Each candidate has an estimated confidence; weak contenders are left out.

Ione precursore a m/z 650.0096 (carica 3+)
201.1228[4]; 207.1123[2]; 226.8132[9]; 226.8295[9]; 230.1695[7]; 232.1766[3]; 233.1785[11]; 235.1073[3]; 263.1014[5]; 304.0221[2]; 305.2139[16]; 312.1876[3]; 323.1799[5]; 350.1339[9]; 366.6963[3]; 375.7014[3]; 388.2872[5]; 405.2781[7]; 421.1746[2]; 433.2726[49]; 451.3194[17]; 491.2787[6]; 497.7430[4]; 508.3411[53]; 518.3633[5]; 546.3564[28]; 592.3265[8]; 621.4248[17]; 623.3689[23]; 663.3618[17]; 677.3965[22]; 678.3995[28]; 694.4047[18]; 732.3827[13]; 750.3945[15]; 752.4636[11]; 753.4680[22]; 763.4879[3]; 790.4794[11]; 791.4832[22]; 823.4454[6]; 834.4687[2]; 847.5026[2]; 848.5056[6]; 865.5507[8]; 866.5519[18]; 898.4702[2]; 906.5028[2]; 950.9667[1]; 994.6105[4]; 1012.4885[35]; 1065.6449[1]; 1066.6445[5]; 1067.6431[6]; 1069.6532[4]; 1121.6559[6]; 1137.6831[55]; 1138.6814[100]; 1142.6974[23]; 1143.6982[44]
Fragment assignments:
305.21  intact tag
312.19  y3++
350.13  int SFD
421.17  int ASFD
451.32  y1
491.28  b2
508.34  y2
592.33  b3
623.37  y3
663.36  b4
694.40  y4
732.38  b5-H2O
750.39  b5
823.45  y5
1012.49  b7
Candidate: [TMTpro]-GETASFDIEAN[Deamidated]GK[TMTpro]
Estimated probability: 0.99
Error: -0.6 ppm | Matched intensity: 29% | Cleavages seen: 10 of 12 | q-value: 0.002 | Observed mass: 1947.007 Da

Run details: Enzymatic digestion was performed using trypsin. Tandem mass spectra were obtained on Orbitrap Fusion Lumos.